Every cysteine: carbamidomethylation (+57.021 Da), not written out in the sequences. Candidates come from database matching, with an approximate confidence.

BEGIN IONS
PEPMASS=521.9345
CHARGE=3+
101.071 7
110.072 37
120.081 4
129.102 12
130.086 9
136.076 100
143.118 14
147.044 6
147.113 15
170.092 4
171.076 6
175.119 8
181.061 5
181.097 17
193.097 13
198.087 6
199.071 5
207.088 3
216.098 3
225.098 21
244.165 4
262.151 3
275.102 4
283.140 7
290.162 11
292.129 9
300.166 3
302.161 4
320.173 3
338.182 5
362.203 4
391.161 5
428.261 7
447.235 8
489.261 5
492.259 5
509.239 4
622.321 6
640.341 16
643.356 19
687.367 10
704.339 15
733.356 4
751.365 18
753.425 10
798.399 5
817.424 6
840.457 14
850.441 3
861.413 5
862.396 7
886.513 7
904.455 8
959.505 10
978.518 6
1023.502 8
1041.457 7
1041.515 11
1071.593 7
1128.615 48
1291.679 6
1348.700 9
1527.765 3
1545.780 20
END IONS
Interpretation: QSGYGGQTKPIFH[+15.9949]K
Estimated confidence: 90%
Modifications: oxidation on H13 | Molecular formula: C70H106N20O21 | Error: -1.6 ppm | Share of listed intensity explained: 46% | Source protein: 60S ribosomal protein L44-like (LOC104219623, A0A1U7VKU7) | Position in protein: 70-83 | Observed mass: 1562.782 Da | Order not fixed by the main ion series: Q1-S2, G6-Q7, T8-I11
Annotated peaks: a1 = 101.071 | H immonium = 110.072 | F immonium = 120.081 | y1-H2O = 129.102 | y1-NH3 = 130.086 | Y immonium = 136.076 | y1 = 147.113 | b2-H2O = 198.087 | b2-NH3 = 199.071 | b2 = 216.098 | y2-NH3 = 283.140 | y2 = 300.166 | y3 = 447.235 | y5-NH3 = 640.341 | y7 = 886.513 | y9 = 1071.593 | y10 = 1128.615 | y11 = 1291.679 | y12 = 1348.700

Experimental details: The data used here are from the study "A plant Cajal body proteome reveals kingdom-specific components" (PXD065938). The sample is from Nicotiana benthamiana. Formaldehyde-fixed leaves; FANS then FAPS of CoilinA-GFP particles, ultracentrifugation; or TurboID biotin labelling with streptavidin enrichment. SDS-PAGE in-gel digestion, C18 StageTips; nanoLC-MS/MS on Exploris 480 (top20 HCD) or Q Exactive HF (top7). Conditions of this sample: material: leaf; extract: streptavidin-enriched biotinylated proteins; treatment: biotin labelling; method: Q Exactive HF, top7; pooled peak list. Protease for the digest: trypsin. Note that fragments of known charge are reported as if singly charged.